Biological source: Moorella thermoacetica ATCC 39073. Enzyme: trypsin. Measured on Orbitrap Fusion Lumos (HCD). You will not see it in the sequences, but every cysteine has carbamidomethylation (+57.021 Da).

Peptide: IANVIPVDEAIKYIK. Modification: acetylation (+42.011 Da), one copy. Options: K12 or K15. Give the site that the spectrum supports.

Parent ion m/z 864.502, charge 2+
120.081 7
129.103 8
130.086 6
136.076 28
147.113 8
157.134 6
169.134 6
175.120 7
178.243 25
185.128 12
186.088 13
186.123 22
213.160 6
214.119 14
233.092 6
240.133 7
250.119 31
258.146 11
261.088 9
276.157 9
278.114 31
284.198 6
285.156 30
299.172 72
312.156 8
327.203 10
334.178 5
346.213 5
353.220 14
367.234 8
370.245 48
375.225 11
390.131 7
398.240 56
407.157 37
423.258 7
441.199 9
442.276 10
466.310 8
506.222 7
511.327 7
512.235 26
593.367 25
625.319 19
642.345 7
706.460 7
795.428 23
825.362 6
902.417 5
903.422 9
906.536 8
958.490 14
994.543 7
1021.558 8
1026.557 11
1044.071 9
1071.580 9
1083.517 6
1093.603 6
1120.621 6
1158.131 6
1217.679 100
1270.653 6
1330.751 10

Site = K12; peptide = IANVIPVDEAIK[Acetyl]YIK. For y1 at 147.113 and y3 at 423.258, K12 gives a match and placement on K15 gives none.

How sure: probable
Fragment matches: 129.10 y1-H2O, 130.09 y1-NH3, 136.08 imm(Y), 147.11 y1, 157.13 a2, 185.13 b2, 285.16 int(ANV), 299.17 b3, 312.16 int(PVD), 327.20 int(NVI), 370.25 a4, 398.24 b4, 423.26 y3, 441.20 int(PVDE), 511.33 b5, 512.24 int(PVDEA), 593.37 y4, 625.32 int(PVDEAI), 906.54 y7, 1021.56 y8, 1120.62 y9, 1217.68 y10, 1330.75 y11